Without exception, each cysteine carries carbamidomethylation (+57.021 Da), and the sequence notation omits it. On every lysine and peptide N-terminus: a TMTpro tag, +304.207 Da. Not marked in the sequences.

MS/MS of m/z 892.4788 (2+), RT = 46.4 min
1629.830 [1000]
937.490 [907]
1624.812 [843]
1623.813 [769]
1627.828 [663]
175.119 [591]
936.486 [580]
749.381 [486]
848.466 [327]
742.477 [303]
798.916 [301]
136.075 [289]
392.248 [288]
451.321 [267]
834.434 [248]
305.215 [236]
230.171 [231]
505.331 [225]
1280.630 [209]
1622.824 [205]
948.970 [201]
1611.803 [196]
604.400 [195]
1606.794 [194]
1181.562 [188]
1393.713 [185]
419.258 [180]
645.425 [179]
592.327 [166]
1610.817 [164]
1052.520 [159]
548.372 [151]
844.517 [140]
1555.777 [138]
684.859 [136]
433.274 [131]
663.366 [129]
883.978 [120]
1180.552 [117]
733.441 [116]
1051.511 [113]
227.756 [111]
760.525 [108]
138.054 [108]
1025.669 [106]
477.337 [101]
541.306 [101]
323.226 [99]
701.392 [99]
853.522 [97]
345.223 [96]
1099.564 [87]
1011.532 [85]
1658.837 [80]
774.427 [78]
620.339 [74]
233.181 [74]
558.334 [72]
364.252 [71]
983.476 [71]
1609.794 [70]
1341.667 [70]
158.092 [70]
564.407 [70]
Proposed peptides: {"SLVEDYSQNVAVR": "almost certain, 99%"}
Error: -0.3 ppm
Share of listed intensity explained: 26%
Protein match: DNA mismatch repair protein Msh6 (MSH6, P52701)
Position in protein: 1251-1263
Organism: Homo sapiens
Neutral mass: 1782.943 Da
Specificity: one end was not made by the enzyme
Identified fragments:
1629.830 [1000] <unassigned>
937.490 [907] <unassigned>
1624.812 [843] <unassigned>
1623.813 [769] <unassigned>
1627.828 [663] <unassigned>
175.119 [591] <y1>
936.486 [580] <y8>
749.381 [486] <unassigned>
848.466 [327] <b5>
742.477 [303] <unassigned>
798.916 [301] <unassigned>
136.075 [289] <imm(Y)>
392.248 [288] <b1>
451.321 [267] <unassigned>
834.434 [248] <unassigned>
305.215 [236] <intact tag>
230.171 [231] <unassigned>
505.331 [225] <b2>
1280.630 [209] <unassigned>
1622.824 [205] <unassigned>
948.970 [201] <unassigned>
1611.803 [196] <unassigned>
604.400 [195] <b3>
1606.794 [194] <unassigned>
1181.562 [188] <unassigned>
1393.713 [185] <unassigned>
419.258 [180] <unassigned>
645.425 [179] <unassigned>
592.327 [166] <unassigned>
1610.817 [164] <unassigned>
1052.520 [159] <unassigned>
548.372 [151] <unassigned>
844.517 [140] <unassigned>
1555.777 [138] <unassigned>
684.859 [136] <unassigned>
433.274 [131] <unassigned>
663.366 [129] <unassigned>
883.978 [120] <unassigned>
1180.552 [117] <y10>
733.441 [116] <b4>
1051.511 [113] <y9>
227.756 [111] <unassigned>
760.525 [108] <unassigned>
138.054 [108] <unassigned>
1025.669 [106] <unassigned>
477.337 [101] <a2>
541.306 [101] <y5-NH3>
323.226 [99] <unassigned>
701.392 [99] <unassigned>
853.522 [97] <unassigned>
345.223 [96] <y3>
1099.564 [87] <unassigned>
1011.532 [85] <b6>
1658.837 [80] <unassigned>
774.427 [78] <unassigned>
620.339 [74] <unassigned>
233.181 [74] <unassigned>
558.334 [72] <y5>
364.252 [71] <a1>
983.476 [71] <unassigned>
1609.794 [70] <unassigned>
1341.667 [70] <unassigned>
158.092 [70] <y1-NH3>
564.407 [70] <unassigned>

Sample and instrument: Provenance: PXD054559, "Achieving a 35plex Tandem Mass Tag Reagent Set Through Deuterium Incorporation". The biological source of the sample is Homo sapiens. The proteins underwent trypsin digestion. The technique used to fragment the peptides was HCD.